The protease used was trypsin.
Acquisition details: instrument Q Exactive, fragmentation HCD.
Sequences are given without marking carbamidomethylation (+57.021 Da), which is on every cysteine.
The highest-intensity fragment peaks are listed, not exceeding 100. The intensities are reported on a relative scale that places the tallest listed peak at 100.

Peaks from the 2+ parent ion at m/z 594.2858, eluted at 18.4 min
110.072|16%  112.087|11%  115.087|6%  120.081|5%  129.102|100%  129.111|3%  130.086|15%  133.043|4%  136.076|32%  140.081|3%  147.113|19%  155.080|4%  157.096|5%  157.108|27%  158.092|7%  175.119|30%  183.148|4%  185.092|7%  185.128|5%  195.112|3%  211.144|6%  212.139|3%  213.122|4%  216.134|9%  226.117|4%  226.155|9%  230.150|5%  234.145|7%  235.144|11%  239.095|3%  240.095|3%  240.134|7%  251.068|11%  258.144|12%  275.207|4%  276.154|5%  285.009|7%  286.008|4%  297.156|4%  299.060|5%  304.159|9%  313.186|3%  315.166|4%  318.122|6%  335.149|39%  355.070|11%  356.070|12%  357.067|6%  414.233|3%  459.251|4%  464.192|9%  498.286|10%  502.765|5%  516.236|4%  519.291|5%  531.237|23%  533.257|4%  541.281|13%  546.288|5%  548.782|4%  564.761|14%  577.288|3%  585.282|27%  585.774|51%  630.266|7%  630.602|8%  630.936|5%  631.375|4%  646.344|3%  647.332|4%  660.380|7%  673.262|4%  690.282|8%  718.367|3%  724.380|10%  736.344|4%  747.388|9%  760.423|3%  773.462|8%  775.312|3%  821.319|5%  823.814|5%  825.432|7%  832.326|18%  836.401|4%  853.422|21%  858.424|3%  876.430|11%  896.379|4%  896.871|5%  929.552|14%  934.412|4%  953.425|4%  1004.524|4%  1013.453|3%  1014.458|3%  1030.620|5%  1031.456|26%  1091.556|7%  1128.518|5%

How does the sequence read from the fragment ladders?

The precursor is at m/z 594.2858, its charge is 2+, and its neutral mass is 1186.557 Da.

The y series goes from the C-terminus, and its starting value is water plus a proton (19.018):
y1 175.119: +156.101 = R
y2 335.149: +160.030 = C(+57.02)
y3 464.192: +129.043 = E
y5 690.282: +226.090 = a gap consistent with E + P
y6 821.319: +131.037 = M
y7 934.412: +113.093 = L/I
y8 1031.456: +97.044 = P
What remains between the final y ion and the whole peptide (MH+)? 156.11 = R

We read the b series from the N-terminus, starting from a proton (1.007):
b? 498.286: +497.279 = a gap of unknown composition
b? 724.380: +226.094 = a gap consistent with E + P
b? 853.422: +129.042 = E
b? 1013.453: +160.031 = C(+57.02)
Final b -> MH+ less water: 156.10 = R

Combined: RPLM[226.094]ECR. These steps give only the mass of each gap. L = Leu or Ile.

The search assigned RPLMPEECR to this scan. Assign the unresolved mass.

226.094: PE, 226.095 by calculation
Its calculated mass is 1186.559 Da, and the precursor gives 1186.557.

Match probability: 0.99
Peak assignments: y1 at 175.119, y2 at 335.149, y3 at 464.192, y5 at 690.282, y6 at 821.319, y7 at 934.412, y8 at 1031.456, y8^2 at 516.236, b4 at 498.286, b6 at 724.380, b7 at 853.422, b8 at 1013.453, y1-H2O at 157.108, y1-NH3 at 158.092, y2-NH3 at 318.122, y5-NH3 at 673.262, b7-NH3 at 836.401, a1 at 129.111, a7 at 825.432, p-H2O^2 at 585.282, p-NH3^2 at 585.774, R-NH3 immonium at 112.087, C(cam) immonium at 133.043, b8+i at 1014.458